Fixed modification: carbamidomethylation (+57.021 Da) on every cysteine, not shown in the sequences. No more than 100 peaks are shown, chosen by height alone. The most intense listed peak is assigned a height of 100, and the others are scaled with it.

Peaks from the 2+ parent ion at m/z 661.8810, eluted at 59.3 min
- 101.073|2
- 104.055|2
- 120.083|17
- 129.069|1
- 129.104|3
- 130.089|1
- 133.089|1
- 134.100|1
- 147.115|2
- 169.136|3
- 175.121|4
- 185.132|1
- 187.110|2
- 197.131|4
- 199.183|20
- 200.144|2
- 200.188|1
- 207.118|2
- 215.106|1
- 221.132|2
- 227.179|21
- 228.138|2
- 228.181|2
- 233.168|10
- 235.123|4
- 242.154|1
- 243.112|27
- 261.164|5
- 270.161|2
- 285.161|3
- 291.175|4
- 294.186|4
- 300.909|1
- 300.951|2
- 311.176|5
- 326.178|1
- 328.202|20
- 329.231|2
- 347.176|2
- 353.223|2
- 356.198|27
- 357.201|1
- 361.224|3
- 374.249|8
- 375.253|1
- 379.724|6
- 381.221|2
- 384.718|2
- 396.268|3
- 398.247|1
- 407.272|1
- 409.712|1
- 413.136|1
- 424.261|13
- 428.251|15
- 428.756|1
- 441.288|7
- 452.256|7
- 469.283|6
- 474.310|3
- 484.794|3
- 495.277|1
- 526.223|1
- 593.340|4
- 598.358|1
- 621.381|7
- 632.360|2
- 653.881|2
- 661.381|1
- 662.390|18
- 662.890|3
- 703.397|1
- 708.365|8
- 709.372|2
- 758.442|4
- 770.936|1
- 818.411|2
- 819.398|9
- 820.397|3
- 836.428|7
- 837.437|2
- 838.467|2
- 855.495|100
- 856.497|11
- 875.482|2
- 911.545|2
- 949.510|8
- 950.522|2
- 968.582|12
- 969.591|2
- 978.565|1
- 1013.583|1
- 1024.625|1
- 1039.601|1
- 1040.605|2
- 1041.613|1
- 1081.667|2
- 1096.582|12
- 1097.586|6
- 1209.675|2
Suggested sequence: ILFIQDGEIFK (secure)
Calculated monoisotopic mass: 1321.7282 Da | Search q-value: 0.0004 | Source protein: ABC transporter ATP-binding protein (CKN69_11400, A0A2R8A104) | Location: 216-226 | Neutral mass: 1321.747 Da
Assigned peaks:
101.07  Imm-Q
120.08  Imm-F
129.10  y1-H2O
130.09  y1-NH3
147.12  y1
199.18  a2
200.19  a2 iso1
227.18  b2
228.18  b2 iso1
294.19  y2
374.25  b3
375.25  b3 iso1
407.27  y3
409.71  y7-H2O++
593.34  y5
708.37  y6
709.37  y6 iso1
818.41  y7-H2O
819.40  y7-NH3
820.40  y7-NH3 iso1
836.43  y7
837.44  y7 iso1
949.51  y8
1096.58  y9
1097.59  y9 iso1
1209.68  y10

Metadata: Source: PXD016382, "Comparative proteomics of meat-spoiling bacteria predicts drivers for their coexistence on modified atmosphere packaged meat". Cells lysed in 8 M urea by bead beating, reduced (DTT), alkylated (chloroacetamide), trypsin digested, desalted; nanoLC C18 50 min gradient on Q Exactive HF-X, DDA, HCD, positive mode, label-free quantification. Sample details: material: bacterial cells; medium: meat simulation medium; time: exponential growth phase. The peptides come from proteins digested with trypsin. Instrument: Q Exactive HF-X (fragmentation by HCD).